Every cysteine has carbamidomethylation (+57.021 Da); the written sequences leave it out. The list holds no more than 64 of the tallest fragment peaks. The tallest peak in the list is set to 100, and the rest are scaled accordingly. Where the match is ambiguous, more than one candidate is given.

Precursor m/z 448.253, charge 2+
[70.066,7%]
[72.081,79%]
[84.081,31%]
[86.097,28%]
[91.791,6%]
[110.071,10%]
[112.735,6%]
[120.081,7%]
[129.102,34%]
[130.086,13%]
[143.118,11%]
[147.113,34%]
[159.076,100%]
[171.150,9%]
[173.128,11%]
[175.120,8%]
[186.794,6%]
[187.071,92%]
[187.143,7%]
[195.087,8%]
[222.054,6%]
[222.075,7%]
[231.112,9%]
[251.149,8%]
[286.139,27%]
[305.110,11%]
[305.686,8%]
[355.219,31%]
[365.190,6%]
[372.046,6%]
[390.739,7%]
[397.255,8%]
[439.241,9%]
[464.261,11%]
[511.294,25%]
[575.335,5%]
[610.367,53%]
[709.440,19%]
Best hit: DAVVNHIK
P(correct): 99%
Mods: none
Elemental formula: C39H66N12O12
Theoretical neutral mass: 894.4923 Da
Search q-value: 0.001
From protein: Acetyl-CoA carboxylase (PSYICH_LOCUS350, A0A9P0CJ11)
Precursor neutral mass: 894.491 Da
Assignments:
m/z 159.076: a2
m/z 187.071: b2
m/z 72.081: Imm-V
m/z 610.367: y5
m/z 147.113: y1
m/z 129.102: y1-H2O
m/z 355.219: y6++
m/z 84.081: Imm-K-NH3
m/z 86.097: Imm-L/I
m/z 286.139: b3
m/z 511.294: y4
m/z 709.440: y6
m/z 130.086: y1-NH3
m/z 464.261: internal VNHI
m/z 110.071: Imm-H
m/z 439.241: parent-H2O++
m/z 251.149: internal HI
m/z 305.686: y5++
m/z 397.255: y3
m/z 390.739: y7++
m/z 365.190: internal NHI

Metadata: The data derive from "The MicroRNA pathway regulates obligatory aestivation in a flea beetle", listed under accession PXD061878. Source species: Psylliodes chrysocephalus. Experimental condition: material: whole body, adult females (pool of 4). The digesting enzyme was trypsin. Data were collected with HCD fragmentation on Q Exactive.